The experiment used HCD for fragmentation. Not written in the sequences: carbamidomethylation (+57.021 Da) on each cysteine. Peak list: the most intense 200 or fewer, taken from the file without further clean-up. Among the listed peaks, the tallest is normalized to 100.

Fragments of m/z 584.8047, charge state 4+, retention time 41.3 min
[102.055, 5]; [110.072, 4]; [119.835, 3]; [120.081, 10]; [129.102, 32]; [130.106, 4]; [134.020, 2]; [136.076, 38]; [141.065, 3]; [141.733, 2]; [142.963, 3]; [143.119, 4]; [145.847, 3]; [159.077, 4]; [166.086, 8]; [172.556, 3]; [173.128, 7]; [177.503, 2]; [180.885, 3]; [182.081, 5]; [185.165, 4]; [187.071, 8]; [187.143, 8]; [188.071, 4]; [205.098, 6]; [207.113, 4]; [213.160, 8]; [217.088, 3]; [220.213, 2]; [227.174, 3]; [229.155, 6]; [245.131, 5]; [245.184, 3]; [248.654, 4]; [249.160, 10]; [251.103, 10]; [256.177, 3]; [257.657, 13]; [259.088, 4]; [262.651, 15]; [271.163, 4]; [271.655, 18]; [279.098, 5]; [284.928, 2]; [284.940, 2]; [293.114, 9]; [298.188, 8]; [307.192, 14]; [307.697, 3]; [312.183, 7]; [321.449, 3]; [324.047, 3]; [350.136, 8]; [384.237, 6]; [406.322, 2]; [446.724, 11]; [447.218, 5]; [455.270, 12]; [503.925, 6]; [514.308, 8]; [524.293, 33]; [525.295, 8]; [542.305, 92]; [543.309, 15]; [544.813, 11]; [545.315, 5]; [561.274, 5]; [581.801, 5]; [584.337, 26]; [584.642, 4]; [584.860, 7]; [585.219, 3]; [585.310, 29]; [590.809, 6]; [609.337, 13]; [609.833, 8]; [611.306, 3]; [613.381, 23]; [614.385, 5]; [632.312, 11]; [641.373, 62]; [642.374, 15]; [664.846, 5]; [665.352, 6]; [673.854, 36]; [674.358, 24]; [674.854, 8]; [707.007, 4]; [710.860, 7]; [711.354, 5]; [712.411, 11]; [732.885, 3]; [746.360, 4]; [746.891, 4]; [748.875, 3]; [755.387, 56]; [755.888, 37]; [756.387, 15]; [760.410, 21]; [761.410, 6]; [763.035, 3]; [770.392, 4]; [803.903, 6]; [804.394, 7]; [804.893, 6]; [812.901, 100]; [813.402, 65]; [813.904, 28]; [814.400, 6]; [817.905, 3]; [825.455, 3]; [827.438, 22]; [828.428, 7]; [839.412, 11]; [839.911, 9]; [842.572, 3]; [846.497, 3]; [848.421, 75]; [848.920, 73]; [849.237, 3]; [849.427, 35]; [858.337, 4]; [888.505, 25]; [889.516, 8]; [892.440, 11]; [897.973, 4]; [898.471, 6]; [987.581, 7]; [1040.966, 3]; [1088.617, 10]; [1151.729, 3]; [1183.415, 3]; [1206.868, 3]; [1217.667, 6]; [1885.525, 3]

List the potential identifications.
VRQASVADYEETVKKAREAW [99%]

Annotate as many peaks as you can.
| m/z | ion |
|---|---|
| 102.055 | E immonium |
| 120.081 | b2-NH3++ |
| 136.076 | Y immonium |
| 141.065 | internal-AS-H2O |
| 159.077 | internal-AS |
| 187.071 | internal-AD |
| 205.098 | y1+ |
| 251.103 | internal-DY-CO |
| 256.177 | b2+ |
| 262.651 | b5-H2O++ |
| 271.655 | b5++ |
| 279.098 | internal-DY |
| 293.114 | internal-YE |
| 312.183 | b6-H2O++ |
| 350.136 | internal-ADY |
| 384.237 | b3+ |
| 455.270 | b4+ |
| 503.925 | y12+++ |
| 514.308 | a5+ |
| 524.293 | b5-H2O+ |
| 525.295 | b5-H2O+ isotope |
| 542.305 | b5+ |
| 543.309 | b5+ isotope |
| 544.813 | y9++ |
| 545.315 | y9++ isotope |
| 561.274 | y4+ |
| 609.337 | y10++ |
| 613.381 | a6+ |
| 614.385 | a6+ isotope |
| 632.312 | y5+ |
| 641.373 | b6+ |
| 642.374 | b6+ isotope |
| 664.846 | y11-H2O++ |
| 665.352 | y11-NH3++ |
| 673.854 | y11++ |
| 674.358 | y11++ isotope |
| 674.854 | y11++ 2nd isotope |
| 712.411 | b7+ |
| 755.387 | y12++ |
| 755.888 | y12++ isotope |
| 756.387 | y12++ 2nd isotope |
| 760.410 | y6+ |
| 761.410 | y6+ isotope |
| 803.903 | y13-H2O++ |
| 804.394 | y13-NH3++ |
| 804.893 | y13-NH3++ isotope |
| 812.901 | y13++ |
| 813.402 | y13++ isotope |
| 813.904 | y13++ 2nd isotope |
| 814.400 | y13++ 3rd isotope |
| 827.438 | b8+ |
| 839.412 | y14-H2O++ |
| 839.911 | y14-H2O++ isotope |
| 848.421 | y14++ |
| 848.920 | y14++ isotope |
| 849.427 | y14++ 2nd isotope |
| 888.505 | y7+ |
| 889.516 | y7+ isotope |
| 987.581 | y8+ |
| 1088.617 | y9+ |
| 1217.667 | y10+ |

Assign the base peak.
The identity of the m/z 812.901 peak is y13++: the last 13 residues (DYEETVKKAREAW), charge 2+.

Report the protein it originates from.
Alpha-aminoadipic semialdehyde dehydrogenase (ALDH7A1, P49419), residues 80 to 99.

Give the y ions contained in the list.
y1, y4, y5, y6, y7, y8, y9, y10, y11, y12, y13 and y14.

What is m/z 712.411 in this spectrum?
The peak at m/z 712.411 is b7+: the first 7 residues (VRQASVA), charge 1+.